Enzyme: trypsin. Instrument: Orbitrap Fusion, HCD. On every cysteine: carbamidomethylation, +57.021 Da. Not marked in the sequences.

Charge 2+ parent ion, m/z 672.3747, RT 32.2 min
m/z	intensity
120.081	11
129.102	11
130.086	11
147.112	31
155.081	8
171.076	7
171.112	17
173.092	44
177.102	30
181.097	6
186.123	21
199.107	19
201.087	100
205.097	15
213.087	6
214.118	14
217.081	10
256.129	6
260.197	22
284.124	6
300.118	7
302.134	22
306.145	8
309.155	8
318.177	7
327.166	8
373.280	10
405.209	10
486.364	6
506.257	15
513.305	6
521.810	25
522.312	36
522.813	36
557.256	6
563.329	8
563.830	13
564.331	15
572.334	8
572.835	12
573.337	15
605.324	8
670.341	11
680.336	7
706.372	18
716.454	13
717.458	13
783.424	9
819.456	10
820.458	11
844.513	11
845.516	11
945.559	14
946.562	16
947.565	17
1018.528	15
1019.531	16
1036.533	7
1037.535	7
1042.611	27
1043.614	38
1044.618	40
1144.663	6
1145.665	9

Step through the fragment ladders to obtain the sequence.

Taking the precursor at m/z 672.3747 with its charge of 2+, we get a neutral mass of 1342.735 Da.

y series, C-terminal end first, starting from the mass of water plus a proton (19.018):
y1 147.112: +128.094 = K
y2 260.197: +113.085 = L/I
y3 373.280: +113.083 = L/I
y4 486.364: +113.084 = L/I
y6 716.454: +230.090 = a gap that may be E + T, or M + V (this step gives no order)
y7 844.513: +128.059 = Q
y8 945.559: +101.046 = T
y9 1042.611: +97.052 = P
From the final y ion to the full peptide (MH+): 301.13 = residues not identified by this step

b-ion ladder, read starting at the N-terminus, from a single proton (1.007):
b2 201.087: +200.080 = a gap that may be A + E (this step gives no order)
b3 302.134: +101.047 = T

These singly charged ions give only part of the sequence: [200.080]TPTQ[230.090]LLLK. L is written for L/I.

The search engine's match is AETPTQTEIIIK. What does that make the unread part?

The gap of 200.080 is AE, calculated 200.080.
The gap of 230.090 is TE, calculated 230.090.
Total: 1342.734 Da calculated, 1342.735 Da from the precursor.

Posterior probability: 99%
Explained peaks:
ion	m/z
y1-H2O	129.102
y1-NH3	130.086
y1	147.112
a2	173.092
b2	201.087
y2	260.197
b3-H2O	284.124
b3	302.134
int. PTQ-H2O	309.155
int. PTQ	327.166
y3	373.280
y4	486.364
y9(2+)	521.810
int. PTQTE	557.256
y10-H2O(2+)	563.329
y10(2+)	572.334
int. PTQTEI	670.341
y6	716.454
y7	844.513
y7+i	845.516
y8	945.559
y8+i	946.562
y8+2i	947.565
y9	1042.611